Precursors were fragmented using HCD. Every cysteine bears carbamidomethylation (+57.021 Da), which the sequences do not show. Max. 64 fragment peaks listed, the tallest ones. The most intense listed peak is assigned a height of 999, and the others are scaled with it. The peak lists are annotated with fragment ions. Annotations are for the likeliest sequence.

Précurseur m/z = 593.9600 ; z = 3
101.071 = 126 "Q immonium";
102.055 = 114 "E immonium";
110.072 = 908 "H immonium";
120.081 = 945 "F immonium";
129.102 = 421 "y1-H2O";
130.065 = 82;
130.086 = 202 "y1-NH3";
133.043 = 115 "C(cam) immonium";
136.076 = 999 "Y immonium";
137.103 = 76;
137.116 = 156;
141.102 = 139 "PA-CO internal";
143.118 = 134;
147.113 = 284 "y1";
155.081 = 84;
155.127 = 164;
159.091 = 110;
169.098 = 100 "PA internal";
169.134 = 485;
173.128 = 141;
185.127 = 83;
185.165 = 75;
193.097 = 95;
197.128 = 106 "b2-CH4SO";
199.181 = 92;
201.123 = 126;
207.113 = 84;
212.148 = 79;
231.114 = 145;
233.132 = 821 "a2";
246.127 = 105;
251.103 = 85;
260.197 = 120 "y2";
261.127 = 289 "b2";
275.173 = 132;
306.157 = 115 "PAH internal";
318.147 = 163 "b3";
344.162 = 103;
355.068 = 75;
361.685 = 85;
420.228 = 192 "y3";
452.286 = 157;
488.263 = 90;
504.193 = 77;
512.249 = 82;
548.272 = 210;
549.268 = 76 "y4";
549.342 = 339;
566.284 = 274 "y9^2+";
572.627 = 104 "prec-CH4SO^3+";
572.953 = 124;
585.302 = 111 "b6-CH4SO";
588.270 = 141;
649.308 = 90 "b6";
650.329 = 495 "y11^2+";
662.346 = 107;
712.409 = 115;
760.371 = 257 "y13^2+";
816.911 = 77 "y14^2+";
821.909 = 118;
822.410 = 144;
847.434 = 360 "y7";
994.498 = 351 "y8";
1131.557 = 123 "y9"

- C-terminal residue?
  Lysine, i.e. K.

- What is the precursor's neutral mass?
  Neutral mass = 3 × (m/z − 1.00728) = 1778.858 Da.

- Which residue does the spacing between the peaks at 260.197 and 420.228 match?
  Delta = 160.031; match: cysteine (C) with carbamidomethylation (residue mass 160.031).

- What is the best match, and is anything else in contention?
  M[Oxidation]LGYPAHFGQLECLK (high)

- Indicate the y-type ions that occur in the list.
  y1, y2, y3, y4, y7, y8, y9, y11, y13 and y14.